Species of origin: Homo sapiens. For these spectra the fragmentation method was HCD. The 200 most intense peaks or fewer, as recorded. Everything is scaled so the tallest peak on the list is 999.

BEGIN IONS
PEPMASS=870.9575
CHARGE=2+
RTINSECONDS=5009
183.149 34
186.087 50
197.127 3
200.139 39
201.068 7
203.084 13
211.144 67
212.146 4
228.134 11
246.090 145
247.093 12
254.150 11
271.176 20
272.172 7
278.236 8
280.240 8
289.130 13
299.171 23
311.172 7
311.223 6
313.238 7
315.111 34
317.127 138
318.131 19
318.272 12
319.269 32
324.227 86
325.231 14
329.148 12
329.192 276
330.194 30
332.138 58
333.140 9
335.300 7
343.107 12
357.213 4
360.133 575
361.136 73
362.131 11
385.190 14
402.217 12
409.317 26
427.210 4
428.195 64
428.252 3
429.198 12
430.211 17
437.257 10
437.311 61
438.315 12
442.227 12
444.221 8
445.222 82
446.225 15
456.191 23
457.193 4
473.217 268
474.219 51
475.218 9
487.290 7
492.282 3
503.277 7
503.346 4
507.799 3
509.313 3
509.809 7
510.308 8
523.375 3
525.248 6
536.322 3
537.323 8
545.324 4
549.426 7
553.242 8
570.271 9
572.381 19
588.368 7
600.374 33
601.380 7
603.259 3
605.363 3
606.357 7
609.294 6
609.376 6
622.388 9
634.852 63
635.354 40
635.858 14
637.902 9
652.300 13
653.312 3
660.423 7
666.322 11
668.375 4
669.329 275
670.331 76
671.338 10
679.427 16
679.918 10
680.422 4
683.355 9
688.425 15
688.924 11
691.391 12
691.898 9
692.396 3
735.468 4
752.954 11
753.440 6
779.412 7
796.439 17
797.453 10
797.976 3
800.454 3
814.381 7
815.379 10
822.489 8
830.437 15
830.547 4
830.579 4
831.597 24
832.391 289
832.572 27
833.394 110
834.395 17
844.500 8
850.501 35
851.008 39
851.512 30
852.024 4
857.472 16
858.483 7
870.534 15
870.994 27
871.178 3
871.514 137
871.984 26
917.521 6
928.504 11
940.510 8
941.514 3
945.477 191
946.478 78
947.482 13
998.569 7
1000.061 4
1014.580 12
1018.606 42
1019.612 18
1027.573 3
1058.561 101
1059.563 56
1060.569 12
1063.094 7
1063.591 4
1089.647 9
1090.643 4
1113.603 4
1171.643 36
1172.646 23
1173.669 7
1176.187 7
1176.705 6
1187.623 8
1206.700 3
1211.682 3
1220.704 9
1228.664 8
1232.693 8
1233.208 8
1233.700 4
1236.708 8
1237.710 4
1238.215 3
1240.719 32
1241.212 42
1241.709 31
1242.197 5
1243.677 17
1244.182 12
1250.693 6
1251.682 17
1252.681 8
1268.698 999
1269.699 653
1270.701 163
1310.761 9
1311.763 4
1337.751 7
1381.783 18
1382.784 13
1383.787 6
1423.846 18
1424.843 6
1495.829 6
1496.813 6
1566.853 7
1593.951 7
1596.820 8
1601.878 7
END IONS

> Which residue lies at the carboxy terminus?
R (arginine).

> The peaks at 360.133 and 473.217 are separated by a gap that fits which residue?
A difference of 113.084 is observed; it matches leucine or isoleucine (L/I), residue mass 113.084.

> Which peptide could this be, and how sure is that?
[+43.0058]-MANIPLLLYPQDGPR
How sure: very strong, 99%

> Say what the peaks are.
272.172 (y2), 329.192 (y3), 444.221 (y4), 669.329 (y6), 832.391 (y7), 945.477 (y8), 1058.561 (y9), 1171.643 (y10), 1268.698 (y11), 634.852 (y11(2+)), 1381.783 (y12), 691.391 (y12(2+)), 1495.829 (y13), 1566.853 (y14), 246.090 (b2), 360.133 (b3), 473.217 (b4), 570.271 (b5), 683.355 (b6), 796.439 (b7), 652.300 (y6-NH3), 814.381 (y7-H2O), 1250.693 (y11-H2O), 1251.682 (y11-NH3), 343.107 (b3-NH3), 456.191 (b4-NH3), 553.242 (b5-NH3), 666.322 (b6-NH3), 779.412 (b7-NH3), 332.138 (a3), 445.222 (a4), 183.149 (IP-CO internal), 186.087 (AN internal), 200.139 (NI-CO internal), 211.144 (IP internal), 228.134 (NI internal), 299.171 (ANI internal), 324.227 (IPL internal), 437.311 (IPLL internal), 487.290 (LLYP internal), 600.374 (PLLLY internal), 212.146 (IP internal iso1), 247.093 (b2 iso1), 325.231 (IPL internal iso1), 330.194 (y3 iso1), 333.140 (a3 iso1), 361.136 (b3 iso1), 438.315 (IPLL internal iso1), 446.225 (a4 iso1), 457.193 (b4-NH3 iso1), 474.219 (b4 iso1), 475.218 (b4 iso2), 601.380 (PLLLY internal iso1), 635.354 (y11(2+) iso1), 635.858 (y11(2+) iso2), 670.331 (y6 iso1), 671.338 (y6 iso2), 691.898 (y12(2+) iso1), 692.396 (y12(2+) iso2), 833.394 (y7 iso1), 834.395 (y7 iso2), 946.478 (y8 iso1), 947.482 (y8 iso2), 1059.563 (y9 iso1), 1060.569 (y9 iso2), 1172.646 (y10 iso1), 1252.681 (y11-NH3 iso1), 1269.699 (y11 iso1), 1270.701 (y11 iso2), 1382.784 (y12 iso1), 1383.787 (y12 iso2)

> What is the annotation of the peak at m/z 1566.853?
m/z 1566.853 = y14; the last 14 residues (ANIPLLLYPQDGPR), charge 1+.

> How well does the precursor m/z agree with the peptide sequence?
The m/z calculates to 870.9587, so the error is -1.4 ppm.